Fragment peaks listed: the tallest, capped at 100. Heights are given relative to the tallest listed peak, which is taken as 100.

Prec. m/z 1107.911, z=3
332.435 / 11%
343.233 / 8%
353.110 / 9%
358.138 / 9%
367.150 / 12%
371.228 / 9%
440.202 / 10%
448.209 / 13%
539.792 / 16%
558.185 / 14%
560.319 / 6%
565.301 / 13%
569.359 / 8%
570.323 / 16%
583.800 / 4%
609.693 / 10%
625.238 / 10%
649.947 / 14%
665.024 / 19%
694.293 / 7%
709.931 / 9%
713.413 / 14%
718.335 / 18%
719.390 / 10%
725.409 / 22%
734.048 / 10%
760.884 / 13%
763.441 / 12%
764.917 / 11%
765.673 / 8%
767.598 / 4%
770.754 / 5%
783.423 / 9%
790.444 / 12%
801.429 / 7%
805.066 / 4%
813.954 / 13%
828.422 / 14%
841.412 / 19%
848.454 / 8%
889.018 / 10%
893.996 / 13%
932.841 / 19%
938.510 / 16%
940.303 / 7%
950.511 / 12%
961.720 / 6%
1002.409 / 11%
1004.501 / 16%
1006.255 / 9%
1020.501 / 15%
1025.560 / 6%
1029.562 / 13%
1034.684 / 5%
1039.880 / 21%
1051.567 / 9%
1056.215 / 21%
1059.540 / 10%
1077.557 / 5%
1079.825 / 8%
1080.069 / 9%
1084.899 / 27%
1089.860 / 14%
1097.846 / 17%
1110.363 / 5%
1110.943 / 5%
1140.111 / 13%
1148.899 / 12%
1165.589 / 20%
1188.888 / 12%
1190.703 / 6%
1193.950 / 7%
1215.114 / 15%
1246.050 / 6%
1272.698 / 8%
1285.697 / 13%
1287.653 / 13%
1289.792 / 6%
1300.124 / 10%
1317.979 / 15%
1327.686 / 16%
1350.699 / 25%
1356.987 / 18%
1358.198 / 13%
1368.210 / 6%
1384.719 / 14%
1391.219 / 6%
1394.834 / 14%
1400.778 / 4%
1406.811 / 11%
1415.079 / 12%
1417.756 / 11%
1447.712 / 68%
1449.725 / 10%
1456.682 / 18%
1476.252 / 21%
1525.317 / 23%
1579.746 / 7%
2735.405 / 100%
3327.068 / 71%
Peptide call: SAVLSEPVLFLKPSTAYAPEGSPILM(ox)PAYTR (very likely, 90%)
Modifications: oxidation on M26; Formula: C153H241N35O45S; Explained intensity: 24%; Backbone bonds with an ion: 9 of 30; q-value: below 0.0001; Protein match: Oxaloacetate tautomerase FAHD1, mitochondrial (FAHD1, Q6P587); Position in protein: 33-63; Measured neutral mass: 3320.711 Da; Order taken from the database: S1-L4, S5-E6, P7-V8, L9-F10, L11-A16, Y17-A18, E20-S22, P23-M26, P27-R31
Peak assignments:
y25 2735.41
y13 1447.71
y12 1350.70
y27 2+ 1476.25
y15 2+ 841.41
y21 2+ 1140.11
b17-NH3 2+ 894.00
b26 2+ 1358.20
y9-H2O 1059.54
b8 783.42
b4 371.23
a4 343.23
b10-H2O 1025.56
y25 2+ 1368.21
y9 1077.56

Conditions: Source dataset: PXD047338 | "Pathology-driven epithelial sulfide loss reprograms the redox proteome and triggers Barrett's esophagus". Species of origin: Homo sapiens. Enzyme: trypsin. Data acquired on timsTOF Pro 2.